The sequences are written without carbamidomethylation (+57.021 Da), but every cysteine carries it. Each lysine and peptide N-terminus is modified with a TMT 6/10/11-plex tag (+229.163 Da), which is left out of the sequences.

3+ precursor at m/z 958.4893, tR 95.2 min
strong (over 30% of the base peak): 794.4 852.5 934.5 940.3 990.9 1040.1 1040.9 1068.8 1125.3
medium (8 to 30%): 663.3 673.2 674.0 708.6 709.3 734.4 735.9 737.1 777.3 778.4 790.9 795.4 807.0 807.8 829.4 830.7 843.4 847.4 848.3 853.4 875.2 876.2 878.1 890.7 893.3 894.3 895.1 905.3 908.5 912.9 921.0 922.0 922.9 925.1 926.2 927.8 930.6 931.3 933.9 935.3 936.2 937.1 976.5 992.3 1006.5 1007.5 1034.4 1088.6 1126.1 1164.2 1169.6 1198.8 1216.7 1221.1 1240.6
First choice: FQSAAIGALQEASEAYLVGLFEDTN
Certainty: probable
Mods: only the fixed ones | Precursor error: +4.4 ppm | Matched intensity: 32% | Backbone bonds with an ion: 10 of 24 | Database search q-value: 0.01 | Observed mass: 2872.446 Da | Termini: one end was not made by the enzyme | Order taken from the database: F1-A4, G7-L9, E11-A15, Y16-L17, F21-N25
Ion assignments: {"b4": 663.3, "b5": 734.4, "b6": 847.4, "b9": 1088.6, "b10": 1216.7, "b15²⁺": 852.5, "b17²⁺": 990.9, "b18²⁺": 1040.1, "b19²⁺": 1068.8, "b20²⁺": 1125.3, "b6 isotope": 848.3}

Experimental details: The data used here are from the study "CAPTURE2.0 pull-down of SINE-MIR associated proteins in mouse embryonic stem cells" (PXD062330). Biological source: Mus musculus. The sample: strain: embryonic stem cells; material: cells; extract: CAPTURE2.0 biotin pull-down (biotinylated dCas9 with MIR-targeting sgRNAs). Digestion of the proteins employed trypsin. Instrument used: Orbitrap Eclipse. Fragmentation used: CID. Fragments were measured at unit resolution, so match them within 0.5 m/z.